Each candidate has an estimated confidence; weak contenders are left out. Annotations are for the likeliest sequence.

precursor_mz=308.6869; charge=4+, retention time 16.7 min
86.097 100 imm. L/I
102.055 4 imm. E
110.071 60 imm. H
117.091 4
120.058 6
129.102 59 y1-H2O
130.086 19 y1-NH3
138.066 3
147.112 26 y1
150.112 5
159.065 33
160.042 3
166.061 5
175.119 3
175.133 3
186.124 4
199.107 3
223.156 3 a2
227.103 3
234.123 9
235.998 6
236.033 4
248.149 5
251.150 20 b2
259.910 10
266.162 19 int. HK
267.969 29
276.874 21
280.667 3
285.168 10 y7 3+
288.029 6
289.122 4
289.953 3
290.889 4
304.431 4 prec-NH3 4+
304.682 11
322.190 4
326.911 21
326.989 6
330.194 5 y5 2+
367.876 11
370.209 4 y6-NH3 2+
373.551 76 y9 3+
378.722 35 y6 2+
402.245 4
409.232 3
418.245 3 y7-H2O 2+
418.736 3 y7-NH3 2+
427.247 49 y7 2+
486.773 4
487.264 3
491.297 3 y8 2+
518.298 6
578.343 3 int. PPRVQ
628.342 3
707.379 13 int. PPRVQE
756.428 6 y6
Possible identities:
1. LHKPPRVQEK, 99%
PTMs: none
Formula: C55H94N18O14
Monoisotopic mass: 1230.7197 Da
Error: -1.0 ppm
Share of listed intensity explained: 67%
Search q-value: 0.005
Protein match: Alpha-actinin-3 (Actn3, O88990)
Position in protein: 335-344
Species: Mus musculus
Observed mass: 1230.718 Da
Order taken from the database: R6-E9

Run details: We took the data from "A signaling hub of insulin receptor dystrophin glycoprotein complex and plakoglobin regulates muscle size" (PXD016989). The sample material stems from Mus musculus. Sample details: extract: anion exchange (Resource Q) protein complex fraction, SDS-PAGE lane in-gel digest. Digestion of the proteins employed trypsin. Instrument: Q Exactive (fragmentation by HCD).